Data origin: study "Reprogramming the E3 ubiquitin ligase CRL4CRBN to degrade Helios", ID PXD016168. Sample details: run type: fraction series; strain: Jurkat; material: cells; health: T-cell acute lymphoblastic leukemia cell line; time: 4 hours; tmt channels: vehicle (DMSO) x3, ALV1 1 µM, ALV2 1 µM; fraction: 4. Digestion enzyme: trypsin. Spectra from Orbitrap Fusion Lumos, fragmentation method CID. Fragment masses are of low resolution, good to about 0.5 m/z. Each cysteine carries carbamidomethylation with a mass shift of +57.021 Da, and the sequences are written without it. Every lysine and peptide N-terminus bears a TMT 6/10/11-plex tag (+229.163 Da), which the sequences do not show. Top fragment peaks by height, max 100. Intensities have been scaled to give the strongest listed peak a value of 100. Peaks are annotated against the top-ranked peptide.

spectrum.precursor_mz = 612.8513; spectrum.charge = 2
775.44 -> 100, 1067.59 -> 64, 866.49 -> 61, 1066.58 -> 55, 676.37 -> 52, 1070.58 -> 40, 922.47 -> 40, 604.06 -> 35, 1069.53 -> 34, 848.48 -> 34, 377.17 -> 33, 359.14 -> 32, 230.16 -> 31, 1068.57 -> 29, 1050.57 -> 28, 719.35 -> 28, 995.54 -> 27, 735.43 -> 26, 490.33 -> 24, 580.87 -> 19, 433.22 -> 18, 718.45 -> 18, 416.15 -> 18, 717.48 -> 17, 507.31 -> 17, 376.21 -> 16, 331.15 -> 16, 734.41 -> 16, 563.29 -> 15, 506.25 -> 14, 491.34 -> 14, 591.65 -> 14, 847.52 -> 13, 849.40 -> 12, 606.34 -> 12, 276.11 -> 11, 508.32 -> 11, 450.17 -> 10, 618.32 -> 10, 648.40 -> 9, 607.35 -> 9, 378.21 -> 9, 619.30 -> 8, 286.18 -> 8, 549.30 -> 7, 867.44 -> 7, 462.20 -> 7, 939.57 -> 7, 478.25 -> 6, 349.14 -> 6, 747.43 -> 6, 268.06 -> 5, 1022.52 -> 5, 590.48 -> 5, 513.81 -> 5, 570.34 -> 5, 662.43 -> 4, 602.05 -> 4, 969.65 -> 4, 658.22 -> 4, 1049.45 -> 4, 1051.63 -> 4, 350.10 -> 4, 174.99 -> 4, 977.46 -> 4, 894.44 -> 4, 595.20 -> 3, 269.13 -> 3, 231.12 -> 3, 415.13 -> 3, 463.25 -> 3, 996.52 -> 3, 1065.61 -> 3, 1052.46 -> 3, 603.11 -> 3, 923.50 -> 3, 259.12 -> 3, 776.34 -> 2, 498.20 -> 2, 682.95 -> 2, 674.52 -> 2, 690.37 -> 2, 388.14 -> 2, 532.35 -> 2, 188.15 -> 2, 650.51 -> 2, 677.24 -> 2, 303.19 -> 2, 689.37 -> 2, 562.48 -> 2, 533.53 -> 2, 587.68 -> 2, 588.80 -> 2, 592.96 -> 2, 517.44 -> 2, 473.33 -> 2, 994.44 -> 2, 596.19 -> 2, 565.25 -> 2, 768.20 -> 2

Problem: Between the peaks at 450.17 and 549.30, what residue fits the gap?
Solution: They sit 99.13 apart, and that matches valine (V) (residue mass 99.07).

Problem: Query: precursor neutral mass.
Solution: 1223.688 Da; that is (m/z − 1.00728) times 2.

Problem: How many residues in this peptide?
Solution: Residues: 8.

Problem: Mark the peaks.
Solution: y1 at 174.99, y2 at 303.19, y3 at 450.17, y4 at 549.30, y5 at 662.43, y6 at 719.35, y7 at 866.49, b1 at 359.14, b2 at 506.25, b3 at 563.29, b4 at 676.37, b5 at 775.44, b6 at 922.47, b7 at 1050.57, y2-NH3 at 286.18, y3-NH3 at 433.22, y4-NH3 at 532.35, a1 at 331.15, a2 at 478.25, a4 at 648.40, a5 at 747.43, precursor-H2O 2+ at 604.06, b4 isotope at 677.24, b5 isotope at 776.34, y7 isotope at 867.44, b6 isotope at 923.50, b7 isotope at 1051.63

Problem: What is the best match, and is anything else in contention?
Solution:
  EFGLVFQR (firm, 99%)

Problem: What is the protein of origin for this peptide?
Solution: General transcription factor IIH subunit 4 (GTF2H4, Q92759), residues 267 to 274.

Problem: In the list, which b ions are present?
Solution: b1, b2, b3, b4, b5, b6 and b7.

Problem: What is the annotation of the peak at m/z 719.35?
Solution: The signal at m/z 719.35 corresponds to y6, namely the last 6 residues (GLVFQR), charge 1+.

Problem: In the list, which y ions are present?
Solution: y1, y2, y3, y4, y5, y6 and y7.